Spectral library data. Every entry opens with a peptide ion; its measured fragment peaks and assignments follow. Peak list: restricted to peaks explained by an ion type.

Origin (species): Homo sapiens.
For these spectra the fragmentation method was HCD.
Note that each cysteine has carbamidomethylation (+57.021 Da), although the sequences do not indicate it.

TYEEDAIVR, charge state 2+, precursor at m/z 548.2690
136.076 20 imm Y
175.119 11 y1
237.123 100 a2
265.118 19 b2
274.186 5 y2
293.112 3 int(YE)
387.270 8 y3
458.308 23 y4
573.334 16 y5
684.360 3 y6-H2O
702.379 24 y6
813.405 7 y7-H2O
831.420 49 y7
Certainty: 0.99

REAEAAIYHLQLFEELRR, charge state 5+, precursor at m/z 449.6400
185.129 3 int(AI)
222.655 4 y3²⁺
223.156 4 int(HL-CO)
251.150 5 int(HL)
258.156 3 a2
269.124 3 b2-NH3
273.135 4 int(YH-CO)
286.151 21 b2
301.129 28 int(YH)
329.193 22 a3
339.175 3 b3-H2O
357.187 64 b3
414.211 20 int(IYH)
425.233 9 y6²⁺
447.586 67 y10³⁺
468.219 4 b4-H2O
481.775 10 y7²⁺
486.230 100 b4
501.940 68 y11³⁺
502.275 72 y11³⁺+i
529.270 5 a5
539.260 12 b5-H2O
539.637 35 y12³⁺
545.804 20 y8²⁺
557.266 56 b5
563.315 31 y13³⁺
563.647 37 y13³⁺+i
586.994 13 y14³⁺
600.309 8 a6
602.345 90 y9²⁺
610.298 4 b6-H2O
628.301 20 b6
670.875 76 y10²⁺
752.407 81 y11²⁺
808.944 5 y12²⁺
832.431 4 y6-NH3
Certainty: 0.90